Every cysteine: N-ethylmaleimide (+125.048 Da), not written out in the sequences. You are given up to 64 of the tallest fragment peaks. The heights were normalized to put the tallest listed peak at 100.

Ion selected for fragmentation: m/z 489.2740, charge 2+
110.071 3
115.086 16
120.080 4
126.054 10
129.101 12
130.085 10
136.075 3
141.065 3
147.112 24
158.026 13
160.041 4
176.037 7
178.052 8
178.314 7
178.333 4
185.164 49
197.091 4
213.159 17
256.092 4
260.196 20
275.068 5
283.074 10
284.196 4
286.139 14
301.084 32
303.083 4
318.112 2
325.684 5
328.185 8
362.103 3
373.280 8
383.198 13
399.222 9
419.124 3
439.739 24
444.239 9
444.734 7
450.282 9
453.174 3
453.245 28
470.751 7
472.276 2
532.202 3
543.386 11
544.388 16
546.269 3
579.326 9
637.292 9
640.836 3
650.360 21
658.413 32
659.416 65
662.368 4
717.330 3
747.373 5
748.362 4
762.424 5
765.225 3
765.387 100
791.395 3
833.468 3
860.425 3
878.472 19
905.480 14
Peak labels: 147.112 is y(1) | 450.282 is y(3) | 579.326 is y(4) | 650.360 is y(5) | 325.684 is y(5)^2 | 765.387 is y(6) | 383.198 is y(6)^2 | 878.472 is y(7) | 439.739 is y(7)^2 | 213.159 is b(2) | 328.185 is b(3) | 399.222 is b(4) | 129.101 is y(1)-18 | 130.085 is y(1)-17 | 747.373 is y(6)-18 | 748.362 is y(6)-17 | 185.164 is a(2) | 120.080 is imm(F)
Putative peptide: VLDAEFRK, 0.99
Precursor mass error: -0.7 ppm; Bond coverage: 6 of 7; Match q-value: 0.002; Cleavage: one end was not made by the enzyme; Residues the ladder does not order: F6-R7

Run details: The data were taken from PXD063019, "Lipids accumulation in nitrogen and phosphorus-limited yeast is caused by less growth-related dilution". Species listed for the study: Yarrowia lipolytica and Rhodotorula toruloides. Experimental condition: strain: IFO0880; material: cells; method: label-free data-dependent acquisition, Orbitrap Fusion Lumos. The digesting enzyme was trypsin. For these spectra the fragmentation method was HCD.